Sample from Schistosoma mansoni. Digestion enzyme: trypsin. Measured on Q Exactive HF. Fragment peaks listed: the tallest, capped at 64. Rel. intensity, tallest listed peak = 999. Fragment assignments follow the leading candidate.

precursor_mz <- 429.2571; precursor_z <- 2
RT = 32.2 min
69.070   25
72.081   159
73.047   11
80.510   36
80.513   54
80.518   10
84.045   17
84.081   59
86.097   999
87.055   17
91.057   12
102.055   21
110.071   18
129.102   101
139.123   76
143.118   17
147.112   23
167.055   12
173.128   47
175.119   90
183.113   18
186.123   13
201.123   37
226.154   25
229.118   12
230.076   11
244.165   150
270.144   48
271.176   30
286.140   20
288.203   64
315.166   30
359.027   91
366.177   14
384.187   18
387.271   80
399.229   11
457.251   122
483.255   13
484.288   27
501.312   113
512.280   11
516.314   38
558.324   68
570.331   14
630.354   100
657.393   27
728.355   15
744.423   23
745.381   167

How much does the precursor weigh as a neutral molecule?
It comes to 856.500 Da, via (m/z − 1.00728) × 2.

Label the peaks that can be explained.
y1 (147.112); y2 (244.165); y6 (558.324); y7 (657.393); y8 (744.423); b2 (201.123); y1-H2O (129.102); y2-H2O (226.154); b2-H2O (183.113); a2 (173.128); internal VGSA (315.166); immonium V (72.081); immonium K-NH3 (84.081); immonium L/I (86.097)

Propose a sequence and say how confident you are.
{"ISVGSAVPK": "99%"}

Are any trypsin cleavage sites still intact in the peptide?
No.

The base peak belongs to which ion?
You are looking at immonium L/I at m/z 86.097, which corresponds to the immonium ion of leucine or isoleucine.